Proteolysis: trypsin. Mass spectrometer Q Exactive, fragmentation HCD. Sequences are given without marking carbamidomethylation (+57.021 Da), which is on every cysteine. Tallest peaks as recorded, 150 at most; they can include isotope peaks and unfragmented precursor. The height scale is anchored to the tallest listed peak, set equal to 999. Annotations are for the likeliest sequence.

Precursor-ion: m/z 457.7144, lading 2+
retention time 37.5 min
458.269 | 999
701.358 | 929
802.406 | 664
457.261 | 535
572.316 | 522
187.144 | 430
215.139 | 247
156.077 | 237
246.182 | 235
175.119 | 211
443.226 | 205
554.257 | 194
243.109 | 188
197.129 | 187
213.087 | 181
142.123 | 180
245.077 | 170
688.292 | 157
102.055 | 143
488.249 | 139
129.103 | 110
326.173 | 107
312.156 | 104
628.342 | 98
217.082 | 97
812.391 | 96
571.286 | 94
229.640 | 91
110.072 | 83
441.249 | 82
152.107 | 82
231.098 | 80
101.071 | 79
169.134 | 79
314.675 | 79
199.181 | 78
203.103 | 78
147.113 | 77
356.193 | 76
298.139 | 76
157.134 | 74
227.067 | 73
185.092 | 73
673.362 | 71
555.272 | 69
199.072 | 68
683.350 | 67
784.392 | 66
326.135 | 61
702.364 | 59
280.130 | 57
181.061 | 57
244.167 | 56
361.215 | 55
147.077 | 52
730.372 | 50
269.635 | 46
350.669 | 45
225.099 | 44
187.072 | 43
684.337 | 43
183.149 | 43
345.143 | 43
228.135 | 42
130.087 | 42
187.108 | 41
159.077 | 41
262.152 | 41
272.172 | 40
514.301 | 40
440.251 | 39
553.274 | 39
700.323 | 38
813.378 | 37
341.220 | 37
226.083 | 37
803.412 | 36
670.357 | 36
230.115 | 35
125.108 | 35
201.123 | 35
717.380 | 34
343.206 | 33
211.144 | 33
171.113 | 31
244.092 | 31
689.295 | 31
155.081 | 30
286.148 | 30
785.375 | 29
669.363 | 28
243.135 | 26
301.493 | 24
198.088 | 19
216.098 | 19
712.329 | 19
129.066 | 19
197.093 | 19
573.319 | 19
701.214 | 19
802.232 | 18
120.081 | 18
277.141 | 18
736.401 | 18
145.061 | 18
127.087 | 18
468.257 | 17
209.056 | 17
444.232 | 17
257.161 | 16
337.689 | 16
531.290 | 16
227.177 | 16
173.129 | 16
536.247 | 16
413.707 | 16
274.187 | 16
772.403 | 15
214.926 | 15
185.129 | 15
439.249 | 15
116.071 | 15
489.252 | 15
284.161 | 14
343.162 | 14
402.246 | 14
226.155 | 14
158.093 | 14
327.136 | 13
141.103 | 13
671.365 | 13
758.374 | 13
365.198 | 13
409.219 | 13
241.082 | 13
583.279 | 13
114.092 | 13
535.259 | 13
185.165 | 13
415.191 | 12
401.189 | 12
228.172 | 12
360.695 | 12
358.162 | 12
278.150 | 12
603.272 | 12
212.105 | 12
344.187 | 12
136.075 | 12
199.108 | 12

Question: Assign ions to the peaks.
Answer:
156.077 y1
243.109 y2
356.193 y3
443.226 y4
571.286 y5
286.148 y5²⁺
670.357 y6
785.375 y7
245.077 b2
225.099 y2-H2O
553.274 y5-H2O
554.257 y5-NH3
277.141 y5-H2O²⁺
227.067 b2-H2O
326.135 b3-H2O
102.055 a1
217.082 a2
101.071 Q immonium
110.072 H immonium
327.136 b3-H2O 13C
444.232 y4 13C
671.365 y6 13C

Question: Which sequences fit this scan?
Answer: EDVQSLSH 0.99

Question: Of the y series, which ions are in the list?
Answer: y1, y2, y3, y4, y5, y6 and y7.

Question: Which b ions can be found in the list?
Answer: b2.